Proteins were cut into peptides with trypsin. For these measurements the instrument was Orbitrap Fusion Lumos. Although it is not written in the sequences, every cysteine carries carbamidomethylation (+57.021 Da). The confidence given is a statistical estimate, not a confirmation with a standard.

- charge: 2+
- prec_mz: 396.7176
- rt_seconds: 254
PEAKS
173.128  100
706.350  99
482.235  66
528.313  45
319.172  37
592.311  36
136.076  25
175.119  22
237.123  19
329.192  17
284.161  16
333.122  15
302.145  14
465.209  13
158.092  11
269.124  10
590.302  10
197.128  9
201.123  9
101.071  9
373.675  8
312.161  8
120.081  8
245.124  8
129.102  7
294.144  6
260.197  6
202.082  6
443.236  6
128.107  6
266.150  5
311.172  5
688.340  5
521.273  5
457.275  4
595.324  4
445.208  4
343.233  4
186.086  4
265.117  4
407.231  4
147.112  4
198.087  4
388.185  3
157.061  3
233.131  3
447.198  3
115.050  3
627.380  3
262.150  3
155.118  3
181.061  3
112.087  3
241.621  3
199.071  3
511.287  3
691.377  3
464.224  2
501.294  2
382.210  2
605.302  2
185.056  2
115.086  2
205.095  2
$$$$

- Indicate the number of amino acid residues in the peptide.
  Its length is 7 residues.

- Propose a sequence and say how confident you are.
  TVANM[Oxidation]IK (99%)

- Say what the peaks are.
  y1 at 147.112, y2 at 260.197, y3 at 407.231, y4 at 521.273, y5 at 592.311, y6 at 691.377, b2 at 201.123, y1-18 at 129.102, y3-64 at 343.233, y4-64 at 457.275, y5-64 at 528.313, y6-64 at 627.380, a2 at 173.128, int ANM[Oxidation] at 333.122